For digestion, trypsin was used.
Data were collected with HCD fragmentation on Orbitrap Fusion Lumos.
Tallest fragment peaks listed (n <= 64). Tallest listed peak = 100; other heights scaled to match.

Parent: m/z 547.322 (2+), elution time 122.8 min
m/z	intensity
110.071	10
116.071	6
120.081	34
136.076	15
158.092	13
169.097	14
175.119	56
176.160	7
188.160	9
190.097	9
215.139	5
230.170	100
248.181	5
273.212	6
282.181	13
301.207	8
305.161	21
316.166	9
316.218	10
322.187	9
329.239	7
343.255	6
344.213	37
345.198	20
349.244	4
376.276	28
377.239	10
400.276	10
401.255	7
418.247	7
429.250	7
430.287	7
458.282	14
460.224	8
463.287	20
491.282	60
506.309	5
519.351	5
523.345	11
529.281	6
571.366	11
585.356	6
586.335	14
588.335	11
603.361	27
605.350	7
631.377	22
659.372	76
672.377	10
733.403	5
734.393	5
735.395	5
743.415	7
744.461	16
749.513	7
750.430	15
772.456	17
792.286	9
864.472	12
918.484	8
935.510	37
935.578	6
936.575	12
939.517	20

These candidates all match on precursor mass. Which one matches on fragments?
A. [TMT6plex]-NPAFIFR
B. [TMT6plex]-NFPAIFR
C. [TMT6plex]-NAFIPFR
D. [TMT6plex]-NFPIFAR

B fits best. Matched b and y ions stand at 6 for A, 10 for B, 5 for C and 7 for D.

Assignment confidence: 99%
Identified fragments: tag ion (230.170), b4 (659.372), b2 (491.282), y1 (175.119), b1 (344.213), imm F (120.081), y5 (603.361), a4 (631.377), y2-NH3 (305.161), a2 (463.287), b5 (772.456), a5 (744.461), y6 (750.430), y5-NH3 (586.335), int. PA (169.097), y1-NH3 (158.092), int. PAI (282.181), b3 (588.335), a1 (316.218), y2 (322.187), int. FPA (316.166), y3-NH3 (418.247), int. FPAI (429.250), y6-NH3 (733.403), y4 (506.309)